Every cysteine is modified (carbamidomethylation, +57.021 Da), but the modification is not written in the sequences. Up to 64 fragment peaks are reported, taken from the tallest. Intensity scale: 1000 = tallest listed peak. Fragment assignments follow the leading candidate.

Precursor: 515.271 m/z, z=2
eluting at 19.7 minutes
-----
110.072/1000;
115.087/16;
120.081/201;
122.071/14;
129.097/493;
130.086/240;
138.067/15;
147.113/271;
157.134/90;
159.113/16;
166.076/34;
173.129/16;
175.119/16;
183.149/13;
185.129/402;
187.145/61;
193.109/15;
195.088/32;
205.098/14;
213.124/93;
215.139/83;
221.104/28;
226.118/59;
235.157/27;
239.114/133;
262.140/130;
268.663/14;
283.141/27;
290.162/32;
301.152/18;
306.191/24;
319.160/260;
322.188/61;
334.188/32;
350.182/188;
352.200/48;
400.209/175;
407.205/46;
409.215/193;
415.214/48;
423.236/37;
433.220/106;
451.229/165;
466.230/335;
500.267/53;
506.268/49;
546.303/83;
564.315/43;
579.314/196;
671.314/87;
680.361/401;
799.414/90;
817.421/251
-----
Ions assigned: imm. H = 110.07, b2 = 185.13, y4 = 466.23, imm. F = 120.08, y5 = 579.31, b4 = 451.23, y2 = 262.14, b4-18 = 433.22, a2 = 157.13, b5-18 = 546.30, b3 = 322.19, b4^2 = 226.12, precursor-18^2 = 506.27, b5 = 564.32, a4 = 423.24, y5^2 = 290.16, int GF = 205.10
Match: ALHELGFKD, probability 0.98
Chemical formula: C47H72N12O14; Theoretical neutral mass: 1028.5291 Da; Taxon: Homo sapiens; Precursor neutral mass: 1028.527 Da; Peptide ends: one end was not made by the enzyme; Order not shown by the fragments: A1-L2, G6-F7, K8-D9

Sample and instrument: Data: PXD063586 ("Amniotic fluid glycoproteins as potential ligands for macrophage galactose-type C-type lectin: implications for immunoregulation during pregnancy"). The sample comes from Homo sapiens. Proteolysis was carried out with trypsin. The spectra were recorded on Orbitrap Exploris 480.